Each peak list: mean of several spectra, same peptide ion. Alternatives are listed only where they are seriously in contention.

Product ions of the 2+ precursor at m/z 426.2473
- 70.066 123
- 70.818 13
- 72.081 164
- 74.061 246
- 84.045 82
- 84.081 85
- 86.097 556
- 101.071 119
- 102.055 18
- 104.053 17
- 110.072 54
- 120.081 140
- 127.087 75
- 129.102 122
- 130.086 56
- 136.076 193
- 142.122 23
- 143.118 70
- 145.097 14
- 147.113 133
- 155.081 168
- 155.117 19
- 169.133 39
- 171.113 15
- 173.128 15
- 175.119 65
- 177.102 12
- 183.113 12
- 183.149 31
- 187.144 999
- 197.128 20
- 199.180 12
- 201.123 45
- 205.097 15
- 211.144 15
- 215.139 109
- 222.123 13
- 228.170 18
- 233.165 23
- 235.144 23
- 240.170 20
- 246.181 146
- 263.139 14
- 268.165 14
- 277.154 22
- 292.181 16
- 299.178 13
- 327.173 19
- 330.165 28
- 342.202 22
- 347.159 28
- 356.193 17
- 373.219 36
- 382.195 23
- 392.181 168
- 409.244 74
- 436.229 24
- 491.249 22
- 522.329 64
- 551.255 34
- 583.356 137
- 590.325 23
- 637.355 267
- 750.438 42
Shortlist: {"TLDLYVK": "99%"}
Mods: none | Molecular formula: C40H66N8O12 | Monoisotopic mass: 850.4800 Da | Explained intensity: 69% | Species: Escherichia coli
Marked peaks: V immonium (72.081), a1 (74.061), K-17 immonium (84.081), L/I immonium (86.097), y1-18 (129.102), y1-17 (130.086), Y immonium (136.076), y1 (147.113), a2 (187.144), b2-18 (197.128), b2 (215.139), y2-18 (228.170), internal-YV-28 (235.144), y2 (246.181), internal-YV (263.139), internal-LY (277.154), b3 (330.165), internal-LDL (342.202), internal-DLY (392.181), y3 (409.244), internal-DLYV (491.249), y4 (522.329), y5 (637.355), y6 (750.438)

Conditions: Taxon: Escherichia coli. Note that fragmentation was by HCD.